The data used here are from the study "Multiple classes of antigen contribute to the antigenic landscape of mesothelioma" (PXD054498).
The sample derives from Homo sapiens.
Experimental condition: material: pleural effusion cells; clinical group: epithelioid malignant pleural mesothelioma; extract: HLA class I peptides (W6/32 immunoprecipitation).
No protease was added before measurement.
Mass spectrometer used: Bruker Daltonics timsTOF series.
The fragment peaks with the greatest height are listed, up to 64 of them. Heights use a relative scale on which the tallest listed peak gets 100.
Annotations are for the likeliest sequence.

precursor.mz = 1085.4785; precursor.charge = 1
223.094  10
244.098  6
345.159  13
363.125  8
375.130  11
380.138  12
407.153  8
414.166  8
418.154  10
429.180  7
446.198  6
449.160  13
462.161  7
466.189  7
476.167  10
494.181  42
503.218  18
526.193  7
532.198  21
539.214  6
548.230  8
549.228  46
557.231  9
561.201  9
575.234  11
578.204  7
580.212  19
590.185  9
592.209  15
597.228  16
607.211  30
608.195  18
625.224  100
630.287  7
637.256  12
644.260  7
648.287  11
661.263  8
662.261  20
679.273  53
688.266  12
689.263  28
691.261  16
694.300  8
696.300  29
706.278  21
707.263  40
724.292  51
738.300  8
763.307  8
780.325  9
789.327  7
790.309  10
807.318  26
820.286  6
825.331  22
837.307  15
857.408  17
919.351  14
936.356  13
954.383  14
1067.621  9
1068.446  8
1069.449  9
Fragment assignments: b_3 +SYE = 380.138; b_4 +N = 494.181; b_5 +M = 625.224; b_6 +V = 724.292; b_7 +T = 825.331; b_8 +E = 954.383; b_4-H2O = 476.167; b_5-H2O = 607.211; b_5-NH3 = 608.195; b_6-H2O = 706.278; b_6-NH3 = 707.263; b_7-H2O = 807.318; b_8-H2O = 936.356; a_4 = 466.189; a_5 = 597.228; a_6 = 696.300; precursor-NH3 = 1068.446; int NMV = 345.159; int ENM = 375.130; int YEN = 407.153; int NMVT = 446.198; precursor-NH3 iso1 = 1069.449
Candidate sequences:
#1 SYENMVTEI - 99%
Modified residues: none; Formula: C46H72N10O18S; Error: -3.2 ppm; Intensity explained: 49%; Bond coverage: 6 of 8; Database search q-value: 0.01; Residues whose order the peaks leave open: S1-E3